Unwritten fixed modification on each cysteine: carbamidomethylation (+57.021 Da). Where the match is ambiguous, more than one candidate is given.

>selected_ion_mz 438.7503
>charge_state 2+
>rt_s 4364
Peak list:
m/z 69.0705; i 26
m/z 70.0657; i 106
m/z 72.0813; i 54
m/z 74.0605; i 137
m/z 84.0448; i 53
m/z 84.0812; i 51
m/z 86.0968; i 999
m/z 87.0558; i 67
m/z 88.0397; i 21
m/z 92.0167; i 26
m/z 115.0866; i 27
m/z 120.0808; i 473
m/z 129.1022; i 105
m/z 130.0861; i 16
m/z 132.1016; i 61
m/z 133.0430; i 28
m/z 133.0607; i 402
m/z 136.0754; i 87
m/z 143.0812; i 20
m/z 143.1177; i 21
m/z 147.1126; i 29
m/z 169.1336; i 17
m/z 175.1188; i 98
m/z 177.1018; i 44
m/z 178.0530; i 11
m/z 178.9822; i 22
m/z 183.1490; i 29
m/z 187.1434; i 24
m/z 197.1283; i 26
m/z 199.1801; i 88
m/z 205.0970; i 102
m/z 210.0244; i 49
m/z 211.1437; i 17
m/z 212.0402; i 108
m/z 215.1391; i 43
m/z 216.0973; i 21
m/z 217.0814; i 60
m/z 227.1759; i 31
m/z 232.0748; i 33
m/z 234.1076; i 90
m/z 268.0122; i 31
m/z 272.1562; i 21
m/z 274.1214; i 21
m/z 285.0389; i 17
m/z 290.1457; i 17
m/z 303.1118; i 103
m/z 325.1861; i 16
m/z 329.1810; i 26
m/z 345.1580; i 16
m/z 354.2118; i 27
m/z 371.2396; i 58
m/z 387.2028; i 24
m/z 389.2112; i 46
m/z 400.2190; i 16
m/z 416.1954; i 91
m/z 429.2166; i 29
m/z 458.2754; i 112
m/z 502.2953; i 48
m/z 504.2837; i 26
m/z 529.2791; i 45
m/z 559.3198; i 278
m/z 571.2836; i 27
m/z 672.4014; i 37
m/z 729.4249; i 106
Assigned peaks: imm(L/I) at 86.0968; imm(F) at 120.0808; y_5 at 559.3198; imm(T) at 74.0605; y_4 at 458.2754; y_7 at 729.4249; imm(P) at 70.0657; b_2 at 205.0970; y_1 at 175.1188; y_3 at 371.2396; imm(V) at 72.0813; a_2 at 177.1018; int. IT at 215.1391; y_6 at 672.4014; y_3-NH3 at 354.2118; int. PV at 197.1283; int. IT-CO at 187.1434; int. PV-CO at 169.1336
Best match: FGITSPVR
Certainty: 99%
Other candidates: n/a
Theoretical neutral mass: 875.4865 Da
Mass error: -0.5 ppm
Share of listed intensity explained: 55%
Cleavages seen: 6 of 7
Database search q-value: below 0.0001
Precursor neutral mass: 875.486 Da

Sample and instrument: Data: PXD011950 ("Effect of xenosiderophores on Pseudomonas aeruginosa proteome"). The material is from Pseudomonas aeruginosa PAO1. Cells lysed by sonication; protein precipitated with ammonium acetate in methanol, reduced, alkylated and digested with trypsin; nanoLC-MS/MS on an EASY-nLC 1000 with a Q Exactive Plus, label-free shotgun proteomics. Recorded for this sample: strain: PAO1; material: cell lysate; medium: iron-starvation medium. enzyme=trypsin.